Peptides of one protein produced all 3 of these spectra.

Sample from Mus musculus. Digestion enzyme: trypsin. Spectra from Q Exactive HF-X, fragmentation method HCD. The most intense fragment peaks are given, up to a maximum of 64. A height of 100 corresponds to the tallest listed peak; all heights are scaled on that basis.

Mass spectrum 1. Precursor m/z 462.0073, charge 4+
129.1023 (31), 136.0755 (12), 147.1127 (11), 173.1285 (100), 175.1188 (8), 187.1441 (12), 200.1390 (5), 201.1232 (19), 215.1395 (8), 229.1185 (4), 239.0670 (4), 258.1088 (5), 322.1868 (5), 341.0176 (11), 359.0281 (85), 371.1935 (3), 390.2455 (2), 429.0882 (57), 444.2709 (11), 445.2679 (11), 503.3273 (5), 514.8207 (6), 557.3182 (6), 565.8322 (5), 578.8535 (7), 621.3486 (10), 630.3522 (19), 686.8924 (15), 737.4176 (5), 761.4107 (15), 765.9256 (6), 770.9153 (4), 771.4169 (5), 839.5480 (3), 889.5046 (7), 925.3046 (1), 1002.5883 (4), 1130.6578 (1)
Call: SLNGTIEQLKEELRSK, 99%
Fragment annotation: y1-H2O+ at 129.10, y1+ at 147.11, a2+ at 173.13, internal-TI-CO at 187.14, b2+ at 201.12, internal-TI at 215.14, internal-EQ at 258.11, internal-IEQ at 371.19, y3+ at 390.25, y4+ at 503.33, y9-NH3++ at 557.32, y9++ at 565.83, y10-H2O++ at 621.35, y10++ at 630.35, y11++ at 686.89, y12++ at 737.42, y6+ at 761.41, y13++ at 765.93, y7+ at 889.50, y8+ at 1002.59, y9+ at 1130.66

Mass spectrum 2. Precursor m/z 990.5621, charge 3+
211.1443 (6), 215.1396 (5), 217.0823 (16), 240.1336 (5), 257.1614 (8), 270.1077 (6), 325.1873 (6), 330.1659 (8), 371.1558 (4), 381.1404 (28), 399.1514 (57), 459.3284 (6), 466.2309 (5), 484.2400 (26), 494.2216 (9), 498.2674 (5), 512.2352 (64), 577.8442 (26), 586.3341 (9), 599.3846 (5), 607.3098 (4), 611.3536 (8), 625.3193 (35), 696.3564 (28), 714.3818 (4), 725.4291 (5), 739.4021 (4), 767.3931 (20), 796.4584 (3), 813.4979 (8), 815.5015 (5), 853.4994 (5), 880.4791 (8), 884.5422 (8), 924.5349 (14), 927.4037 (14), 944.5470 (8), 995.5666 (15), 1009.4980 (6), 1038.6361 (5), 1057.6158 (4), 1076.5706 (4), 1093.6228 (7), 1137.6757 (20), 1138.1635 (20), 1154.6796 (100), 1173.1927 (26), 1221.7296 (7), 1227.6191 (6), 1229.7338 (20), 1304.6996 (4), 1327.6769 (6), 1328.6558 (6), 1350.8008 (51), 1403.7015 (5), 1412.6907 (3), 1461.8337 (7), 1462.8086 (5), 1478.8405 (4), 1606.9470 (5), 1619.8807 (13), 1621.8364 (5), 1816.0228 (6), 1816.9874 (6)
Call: (pyro)-QASEILAAQNLLQKQPVPLEQVEALKK, 99%
Fragment annotation: internal-PL at 211.14, internal-SE at 217.08, internal-QK at 257.16, b3+ at 270.11, internal-QPV at 325.19, internal-SEI at 330.17, a4+ at 371.16, b4-H2O+ at 381.14, b4+ at 399.15, y4+ at 459.33, a5+ at 484.24, b5-H2O+ at 494.22, b5+ at 512.24, y10++ at 577.84, b6-H2O+ at 607.31, b6+ at 625.32, b7+ at 696.36, a8+ at 739.40, b8+ at 767.39, y7+ at 815.50, y8+ at 944.55, b10+ at 1009.50, y9+ at 1057.62, y19-NH3++ at 1093.62, y20++ at 1137.68, y10+ at 1154.68, y21++ at 1173.19, y22++ at 1229.73, y12+ at 1350.80, y13-NH3+ at 1461.83, y13+ at 1478.84, y14+ at 1606.95, b15+ at 1619.88, b17+ at 1816.02

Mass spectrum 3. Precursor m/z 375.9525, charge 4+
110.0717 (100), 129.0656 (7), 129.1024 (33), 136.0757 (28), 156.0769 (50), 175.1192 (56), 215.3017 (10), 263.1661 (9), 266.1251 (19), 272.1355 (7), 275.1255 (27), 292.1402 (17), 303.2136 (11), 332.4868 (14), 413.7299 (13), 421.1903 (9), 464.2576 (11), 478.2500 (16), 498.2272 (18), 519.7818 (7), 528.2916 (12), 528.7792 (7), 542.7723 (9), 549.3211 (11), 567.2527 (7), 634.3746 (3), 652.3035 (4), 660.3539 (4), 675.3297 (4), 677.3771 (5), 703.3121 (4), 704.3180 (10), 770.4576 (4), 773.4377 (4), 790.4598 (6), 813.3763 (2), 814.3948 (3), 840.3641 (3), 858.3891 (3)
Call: RDEGRLVEENKR, 99%
Fragment annotation: y1+ at 175.12, b2+ at 272.14, y2+ at 303.21, b7++ at 413.73, b8++ at 478.25, y4-H2O+ at 528.29, b9++ at 542.77

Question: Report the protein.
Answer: Uveal autoantigen with coiled-coil domains and ankyrin repeats (Uaca, Q8CGB3).

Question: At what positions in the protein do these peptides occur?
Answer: RDEGRLVEENKR (584-595), QASEILAAQNLLQKQPVPLEQVEALKK (1098-1124), SLNGTIEQLKEELRSK (1125-1140).

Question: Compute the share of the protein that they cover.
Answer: Covered: 55 of 1411 residues = 4%.